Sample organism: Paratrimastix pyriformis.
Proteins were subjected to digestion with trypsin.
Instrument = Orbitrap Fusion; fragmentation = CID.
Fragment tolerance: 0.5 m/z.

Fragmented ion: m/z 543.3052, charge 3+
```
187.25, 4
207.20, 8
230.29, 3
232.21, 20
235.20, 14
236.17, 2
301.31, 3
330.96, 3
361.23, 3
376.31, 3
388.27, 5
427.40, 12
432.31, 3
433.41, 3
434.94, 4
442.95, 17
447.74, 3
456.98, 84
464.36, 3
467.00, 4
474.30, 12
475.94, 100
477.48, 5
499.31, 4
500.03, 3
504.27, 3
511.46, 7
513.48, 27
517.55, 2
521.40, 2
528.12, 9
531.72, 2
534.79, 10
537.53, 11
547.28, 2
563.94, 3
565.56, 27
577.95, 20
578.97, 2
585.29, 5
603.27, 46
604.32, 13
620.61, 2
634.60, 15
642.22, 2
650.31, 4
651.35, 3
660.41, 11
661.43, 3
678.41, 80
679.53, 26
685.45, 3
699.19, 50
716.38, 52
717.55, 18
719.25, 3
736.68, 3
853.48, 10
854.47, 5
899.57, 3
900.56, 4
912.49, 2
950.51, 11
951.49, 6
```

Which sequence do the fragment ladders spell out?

Precursor at m/z 543.3052 and 3+, hence neutral mass 1626.894 Da.

y series, read from the C-terminus, starting from water plus a proton (19.018):
y2 232.21: +213.19 = a gap that may be G + R, or N + V (this step gives no order)
y3 361.23: +129.02 = E
y4 474.30: +113.07 = L/I
y5 603.27: +128.97 = E
y6 716.38: +113.11 = L/I
y7 853.48: +137.10 = H
y8 950.51: +97.03 = P
What remains between the final y ion and the whole peptide (MH+)? 677.39 = residues left unassigned

We read the b series from the N-terminus, starting from a proton (1.007):
b1 301.31: +300.30 = A with the terminal +229.16
b2 464.36: +163.05 = Y
b4 678.41: +214.05 = a gap that may be D + V, or L/I + T (this step gives no order)
b6 912.49: +234.08 = a gap that may be A + Y, or F + S, or H + P, or M(+15.99) + S (this step gives no order)

Combined: (tmt)-AY[gap 214.05]PHLELE[gap 213.19]. These steps give only the mass of each gap. Leu and Ile weigh the same, so both are written L.

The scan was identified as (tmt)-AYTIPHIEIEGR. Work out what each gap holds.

Gap 214.05 -> TI (214.132)
Gap 213.19 -> GR (213.123)
Peptide mass: 1626.893 Da (calculated).

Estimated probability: 0.99
Marked peaks: y2 +GR at 232.21, y3 +E at 361.23, y4 +I at 474.30, y5 +E at 603.27, y6 +I at 716.38, y7 +H at 853.48, y7^2 at 427.40, y8 +P at 950.51, y8^2 at 475.94, b1 +(tmt)-A at 301.31, b2 +Y at 464.36, b4 +TI at 678.41, b6 +PH at 912.49, b6^2 at 456.98, b7^2 +I at 513.48, b8^2 +E at 577.95, b9^2 +I at 634.60, b10^2 +E at 699.19, y5-H2O at 585.29, b3-H2O at 547.28, b4-H2O at 660.41, precursor-H2O^3 at 537.53, y5 M+1 at 604.32, b4-H2O M+1 at 661.43, b4 M+1 at 679.53, y6 M+1 at 717.55, y7 M+1 at 854.47, y8 M+1 at 951.49